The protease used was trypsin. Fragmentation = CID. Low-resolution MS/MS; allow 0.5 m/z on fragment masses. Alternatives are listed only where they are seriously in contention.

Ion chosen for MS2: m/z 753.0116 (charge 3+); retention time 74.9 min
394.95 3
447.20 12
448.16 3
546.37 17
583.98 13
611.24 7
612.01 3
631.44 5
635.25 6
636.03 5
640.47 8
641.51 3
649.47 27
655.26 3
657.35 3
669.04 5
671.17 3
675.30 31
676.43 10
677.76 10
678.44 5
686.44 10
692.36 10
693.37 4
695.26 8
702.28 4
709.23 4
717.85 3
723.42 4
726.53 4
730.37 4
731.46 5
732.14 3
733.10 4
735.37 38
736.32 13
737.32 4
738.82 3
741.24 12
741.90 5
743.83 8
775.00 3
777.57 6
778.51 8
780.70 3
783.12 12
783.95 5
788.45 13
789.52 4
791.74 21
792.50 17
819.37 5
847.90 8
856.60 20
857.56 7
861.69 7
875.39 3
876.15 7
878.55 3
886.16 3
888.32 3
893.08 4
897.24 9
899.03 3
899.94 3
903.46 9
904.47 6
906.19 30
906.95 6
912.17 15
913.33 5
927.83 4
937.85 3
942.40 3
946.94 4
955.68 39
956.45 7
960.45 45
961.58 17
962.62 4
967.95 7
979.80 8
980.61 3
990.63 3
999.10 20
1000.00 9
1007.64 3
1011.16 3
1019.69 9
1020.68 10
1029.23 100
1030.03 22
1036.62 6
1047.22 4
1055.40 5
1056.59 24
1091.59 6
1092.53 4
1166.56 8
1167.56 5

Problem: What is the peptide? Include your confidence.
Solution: AEFSTRPDDFMGDIEVWNK
Confidence in the match: 99%
Competing matches: nothing close

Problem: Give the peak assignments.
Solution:
447.20: y3+
448.16: y3+ isotope
546.37: y4+ or y9++
583.98: b10++
640.47: b11-H2O++
649.47: b11++
657.35: y5-H2O+
675.30: y5+
676.43: y5+ isotope
677.76: b12++ or y11++
686.44: y17+++
692.36: b6+
693.37: b6+ isotope
788.45: y6+
791.74: b14++
856.60: b15++
903.46: y7+
906.19: b16++
912.17: y15++
955.68: y16++
960.45: y8+
961.58: y8+ isotope
999.10: b17++
1029.23: y17++
1091.59: y9+
1092.53: y9+ isotope
1166.56: b10+
1167.56: b10+ isotope

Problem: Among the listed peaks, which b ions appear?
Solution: b6, b10, b11, b14, b15, b16 and b17.

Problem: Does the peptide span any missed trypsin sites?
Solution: It has none.

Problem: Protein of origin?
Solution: Threonine--tRNA ligase (thrS, A0A1M6AUL9, Butyrivibrio fibrisolvens), residues 381 to 399.